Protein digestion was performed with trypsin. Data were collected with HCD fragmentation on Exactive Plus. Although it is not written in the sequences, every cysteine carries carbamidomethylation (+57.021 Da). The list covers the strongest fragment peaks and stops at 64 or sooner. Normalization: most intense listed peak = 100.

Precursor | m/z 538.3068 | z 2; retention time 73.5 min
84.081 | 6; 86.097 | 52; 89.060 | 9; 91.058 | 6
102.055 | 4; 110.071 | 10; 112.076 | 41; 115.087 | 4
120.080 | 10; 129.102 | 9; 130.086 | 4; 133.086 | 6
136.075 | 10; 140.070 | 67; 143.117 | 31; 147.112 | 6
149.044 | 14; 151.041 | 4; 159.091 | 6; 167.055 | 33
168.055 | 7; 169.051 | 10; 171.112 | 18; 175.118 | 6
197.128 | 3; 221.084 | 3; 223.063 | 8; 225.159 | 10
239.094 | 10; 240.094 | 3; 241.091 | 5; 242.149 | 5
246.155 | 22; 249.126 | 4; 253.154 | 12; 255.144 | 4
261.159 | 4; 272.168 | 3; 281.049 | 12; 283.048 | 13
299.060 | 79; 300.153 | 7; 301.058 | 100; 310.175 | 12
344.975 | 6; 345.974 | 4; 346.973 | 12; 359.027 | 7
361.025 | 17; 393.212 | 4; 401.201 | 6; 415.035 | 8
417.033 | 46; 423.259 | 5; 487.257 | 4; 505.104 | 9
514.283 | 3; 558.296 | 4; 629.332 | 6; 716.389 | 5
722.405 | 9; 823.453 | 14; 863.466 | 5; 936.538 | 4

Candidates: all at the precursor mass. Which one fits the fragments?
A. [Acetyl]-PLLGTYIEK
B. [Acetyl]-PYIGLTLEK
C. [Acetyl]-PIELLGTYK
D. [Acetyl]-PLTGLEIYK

It's D: [Acetyl]-PLTGLEIYK.

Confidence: secure, 99%
Identified fragments: 84.08 [imm K-NH3] | 86.10 [imm L/I] | 102.06 [imm E] | 112.08 [a(1)+] | 129.10 [y(1)-H2O+] | 130.09 [y(1)-NH3+] | 136.08 [imm Y] | 140.07 [b(1)+] | 147.11 [y(1)+] | 225.16 [a(2)+] | 253.15 [b(2)+] | 300.15 [GLE internal] | 310.18 [y(2)+] | 393.21 [b(4)-H2O+] | 401.20 [TGLE internal] | 423.26 [y(3)+] | 722.41 [y(6)+] | 823.45 [y(7)+] | 936.54 [y(8)+]